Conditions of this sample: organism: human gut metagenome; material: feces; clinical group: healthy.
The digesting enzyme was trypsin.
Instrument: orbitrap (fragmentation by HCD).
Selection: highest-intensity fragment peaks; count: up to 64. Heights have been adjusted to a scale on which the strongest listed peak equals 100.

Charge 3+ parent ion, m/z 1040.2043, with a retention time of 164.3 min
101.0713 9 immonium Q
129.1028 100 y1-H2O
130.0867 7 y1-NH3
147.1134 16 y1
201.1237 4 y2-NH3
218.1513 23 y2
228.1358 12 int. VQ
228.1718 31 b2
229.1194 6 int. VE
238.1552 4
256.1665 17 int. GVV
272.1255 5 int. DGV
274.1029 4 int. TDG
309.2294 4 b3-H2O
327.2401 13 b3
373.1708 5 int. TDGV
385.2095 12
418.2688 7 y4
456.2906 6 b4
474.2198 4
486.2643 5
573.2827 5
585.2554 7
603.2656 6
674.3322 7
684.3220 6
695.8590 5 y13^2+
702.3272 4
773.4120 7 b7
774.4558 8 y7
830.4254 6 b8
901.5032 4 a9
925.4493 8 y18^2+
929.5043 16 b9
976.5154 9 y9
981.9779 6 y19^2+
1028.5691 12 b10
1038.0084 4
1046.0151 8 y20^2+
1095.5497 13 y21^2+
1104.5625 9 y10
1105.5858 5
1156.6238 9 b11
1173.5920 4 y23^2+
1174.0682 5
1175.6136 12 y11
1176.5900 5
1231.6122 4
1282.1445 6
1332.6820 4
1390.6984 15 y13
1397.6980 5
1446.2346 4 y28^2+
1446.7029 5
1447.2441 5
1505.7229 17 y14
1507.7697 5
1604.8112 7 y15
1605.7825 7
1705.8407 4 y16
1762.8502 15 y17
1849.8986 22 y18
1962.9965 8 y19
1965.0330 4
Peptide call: VKVETTDGVVQLSGTVDSQAQSDRAESIAK - 99%
Modified residues: none
Elemental formula: C129H220N38O51
Mass error: +3.9 ppm
Cleavages seen: 21 of 29
Observed mass: 3117.591 Da